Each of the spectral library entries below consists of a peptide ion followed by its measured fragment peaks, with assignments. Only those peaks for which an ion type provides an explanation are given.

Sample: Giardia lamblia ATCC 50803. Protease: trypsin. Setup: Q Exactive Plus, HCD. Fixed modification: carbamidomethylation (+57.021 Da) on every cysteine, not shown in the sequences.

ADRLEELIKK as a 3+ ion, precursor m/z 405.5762
<pre>
84.0450 / 13 [Imm-E-H2O];
84.0814 / 35 [Imm-K-NH3];
86.0970 / 100 [Imm-L/I];
88.0398 / 22 [Imm-D];
102.0555 / 32 [Imm-E];
129.1024 / 82 [y1-H2O];
130.0865 / 16 [y1-NH3];
147.1128 / 32 [y1];
242.1862 / 11 [int(IK)];
251.1905 / 7 [y4^2];
257.1973 / 6 [y2-H2O];
275.2079 / 25 [y2];
306.7080 / 9 [y5-H2O^2];
343.1719 / 14 [b3];
388.2917 / 20 [y3];
399.5706 / 7 [precursor-H2O^3];
456.2573 / 7 [b4];
501.3757 / 13 [y4];
563.3353 / 7 [y9-H2O^2];
572.3414 / 19 [y9^2];
585.2992 / 22 [b5];
630.4193 / 8 [y5];
714.3416 / 30 [b6];
827.4246 / 8 [b7]
</pre>
Confidence in the match: 99%